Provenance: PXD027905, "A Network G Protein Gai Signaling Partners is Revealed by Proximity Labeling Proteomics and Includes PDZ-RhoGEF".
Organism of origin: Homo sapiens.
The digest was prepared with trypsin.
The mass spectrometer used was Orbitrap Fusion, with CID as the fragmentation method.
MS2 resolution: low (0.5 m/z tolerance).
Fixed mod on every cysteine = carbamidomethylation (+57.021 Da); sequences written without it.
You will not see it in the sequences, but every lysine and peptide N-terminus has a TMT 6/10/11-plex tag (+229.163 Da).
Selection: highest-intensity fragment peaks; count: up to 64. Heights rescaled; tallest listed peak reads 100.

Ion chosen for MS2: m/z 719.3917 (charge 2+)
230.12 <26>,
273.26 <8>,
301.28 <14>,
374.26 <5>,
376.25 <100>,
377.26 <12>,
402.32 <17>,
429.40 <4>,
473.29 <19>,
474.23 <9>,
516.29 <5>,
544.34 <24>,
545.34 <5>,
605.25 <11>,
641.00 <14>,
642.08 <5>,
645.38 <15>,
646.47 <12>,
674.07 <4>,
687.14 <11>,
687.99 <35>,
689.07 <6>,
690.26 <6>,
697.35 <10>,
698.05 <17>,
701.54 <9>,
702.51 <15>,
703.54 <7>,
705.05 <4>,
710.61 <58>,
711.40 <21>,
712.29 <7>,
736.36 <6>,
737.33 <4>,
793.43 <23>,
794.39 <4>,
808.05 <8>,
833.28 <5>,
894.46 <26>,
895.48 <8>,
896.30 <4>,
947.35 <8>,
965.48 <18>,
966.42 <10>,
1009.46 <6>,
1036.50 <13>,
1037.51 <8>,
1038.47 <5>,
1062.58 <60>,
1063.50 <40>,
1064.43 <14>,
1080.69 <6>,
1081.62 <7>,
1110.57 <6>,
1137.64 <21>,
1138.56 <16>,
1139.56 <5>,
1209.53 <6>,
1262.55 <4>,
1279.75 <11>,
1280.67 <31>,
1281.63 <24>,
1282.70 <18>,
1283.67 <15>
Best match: ATAATGMNDK [99%]
Elemental formula: C54[13C]8H106N14[15N]2O20S
Theoretical neutral mass: 1436.7699 Da
Matched intensity: 59%
Bond coverage: 8 of 9
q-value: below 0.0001
Source protein: Kinesin-like protein KIF14 (KIF14, Q15058)
Species: Homo sapiens
Observed mass: 1436.769 Da
Annotation: a1 at 273.26; b1 at 301.28; a2 at 374.26; y1 at 376.25; y1 iso1 at 377.26; b2 at 402.32; b3 at 473.29; a4 at 516.29; b4 at 544.34; b4 iso1 at 545.34; y3 at 605.25; b5 at 645.38; b6 at 702.51; b6 iso1 at 703.54; p-18^2+ at 710.61; y4 at 736.36; y5 at 793.43; y5 iso1 at 794.39; y6 at 894.46; y6 iso1 at 895.48; y7 at 965.48; y7 iso1 at 966.42; y8 at 1036.50; y8 iso1 at 1037.51; b9 at 1062.58; b9 iso1 at 1063.50; y9 at 1137.64; y9 iso1 at 1138.56